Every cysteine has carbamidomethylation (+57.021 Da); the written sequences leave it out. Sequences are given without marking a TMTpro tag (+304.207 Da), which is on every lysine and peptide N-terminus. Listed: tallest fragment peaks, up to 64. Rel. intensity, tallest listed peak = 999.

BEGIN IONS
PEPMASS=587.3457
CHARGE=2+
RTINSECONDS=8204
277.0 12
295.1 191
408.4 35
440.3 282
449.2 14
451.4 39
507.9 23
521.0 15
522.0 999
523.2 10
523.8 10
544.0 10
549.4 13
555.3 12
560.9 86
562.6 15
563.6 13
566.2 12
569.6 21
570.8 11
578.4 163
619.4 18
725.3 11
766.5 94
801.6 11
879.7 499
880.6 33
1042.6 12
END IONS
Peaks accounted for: 295.1 y2, 408.4 y3, 619.4 b4, 766.5 b5, 879.7 b6, 578.4 precursor-H2O++, 880.6 b6 13C
Best candidate: GSIGFLYL - confident
Modified residues: only the fixed ones
Molecular formula: C51[13C]7H89N9[15N]2O14
Monoisotopic mass: 1172.6766 Da
Precursor mass error: +0.2 ppm
Matched intensity: 39%
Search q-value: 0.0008
Precursor neutral mass: 1172.677 Da
Termini: one end was not made by the enzyme

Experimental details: Biological source: Mus musculus. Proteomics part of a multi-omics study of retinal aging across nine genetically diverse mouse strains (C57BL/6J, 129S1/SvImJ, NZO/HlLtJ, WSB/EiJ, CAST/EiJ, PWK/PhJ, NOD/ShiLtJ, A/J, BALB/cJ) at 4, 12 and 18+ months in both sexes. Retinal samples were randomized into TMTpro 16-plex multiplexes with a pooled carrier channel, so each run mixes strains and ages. The protein sample was treated with trypsin for digestion. Measured on Orbitrap Eclipse (CID). MS2 resolution: low (0.5 m/z tolerance).